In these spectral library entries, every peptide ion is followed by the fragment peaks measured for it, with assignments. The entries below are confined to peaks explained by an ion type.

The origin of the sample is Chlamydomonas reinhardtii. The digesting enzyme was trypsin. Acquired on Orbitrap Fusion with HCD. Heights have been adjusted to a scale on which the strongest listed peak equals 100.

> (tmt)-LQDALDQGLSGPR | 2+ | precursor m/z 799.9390
175.119/4 [y1+]
230.171/35 [intact tag]
255.146/15 [y2-NH3+]
272.172/4 [y2+]
312.167/14 [y3-NH3+]
315.259/18 [a1+]
329.193/6 [y3+]
343.255/30 [b1+]
399.200/9 [y4-NH3+]
416.228/5 [y4+]
443.319/3 [a2+]
471.314/16 [b2+]
586.341/74 [b3+]
657.378/17 [b4+]
696.380/5 [y7-H2O+]
697.368/8 [y7-NH3+]
714.391/100 [y7+]
770.464/16 [b5+]
790.937/23 [precursor-H2O++]
791.433/27 [precursor-NH3++]
812.394/3 [y8-NH3+]
829.417/13 [y8+]
885.490/74 [b6+]
942.502/10 [y9+]
1013.541/71 [b7+]
1070.570/16 [b8+]
1111.546/2 [y11-NH3+]
1128.568/18 [y11+]
1155.655/3 [a9+]
1183.654/11 [b9+]
1238.620/3 [y12-H2O+]
1239.604/8 [y12-NH3+]
1252.670/2 [b10-H2O+]
1256.626/28 [y12+]
1270.692/8 [b10+]
1327.703/5 [b11+]
Estimated probability: 99%